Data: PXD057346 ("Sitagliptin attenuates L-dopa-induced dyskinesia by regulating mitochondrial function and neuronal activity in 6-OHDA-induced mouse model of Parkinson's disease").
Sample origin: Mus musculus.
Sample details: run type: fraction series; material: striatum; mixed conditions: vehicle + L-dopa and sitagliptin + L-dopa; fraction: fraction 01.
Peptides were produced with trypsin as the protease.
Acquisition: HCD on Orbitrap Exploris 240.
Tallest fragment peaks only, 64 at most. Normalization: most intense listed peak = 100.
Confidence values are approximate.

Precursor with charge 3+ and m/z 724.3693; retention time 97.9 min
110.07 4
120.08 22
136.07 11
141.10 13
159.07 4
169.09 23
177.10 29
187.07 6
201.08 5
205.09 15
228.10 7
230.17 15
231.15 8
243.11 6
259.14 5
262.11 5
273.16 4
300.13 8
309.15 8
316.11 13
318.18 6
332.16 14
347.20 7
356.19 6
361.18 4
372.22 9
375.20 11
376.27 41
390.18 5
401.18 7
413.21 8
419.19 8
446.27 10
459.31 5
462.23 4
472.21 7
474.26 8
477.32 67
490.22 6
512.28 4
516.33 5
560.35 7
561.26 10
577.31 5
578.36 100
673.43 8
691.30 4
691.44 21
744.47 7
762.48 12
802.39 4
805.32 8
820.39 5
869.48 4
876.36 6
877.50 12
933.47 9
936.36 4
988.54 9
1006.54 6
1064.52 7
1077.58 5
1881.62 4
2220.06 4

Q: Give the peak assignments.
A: {"376.27": "y(1) +K(+229.16)", "477.32": "y(2) +T", "578.36": "y(3) +T", "691.44": "y(4) +L", "762.48": "y(5) +A", "877.50": "y(6) +D", "1006.54": "y(7) +E", "1077.58": "y(8) +A", "205.09": "b(2) +GF", "318.18": "b(3) +L", "375.20": "b(4) +G", "474.26": "b(5) +V", "459.31": "y(2)-H2O", "560.35": "y(3)-H2O", "673.43": "y(4)-H2O", "744.47": "y(5)-H2O", "988.54": "y(7)-H2O", "177.10": "a(2)", "347.20": "a(4)", "446.27": "a(5)", "141.10": "internal PA-CO", "159.07": "internal SA", "169.09": "internal PA", "187.07": "internal DA", "201.08": "internal AE", "300.13": "internal MPA", "316.11": "internal AED", "332.16": "internal PAY", "419.19": "internal PAYS", "490.22": "internal PAYSA", "561.26": "internal PAYSAA", "120.08": "imm F", "136.07": "imm Y", "230.17": "cleaved tag"}

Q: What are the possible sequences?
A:
* GFLGVMPAYSAAEDALTTK(+229.16)	99%

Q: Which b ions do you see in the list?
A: b2, b3, b4 and b5.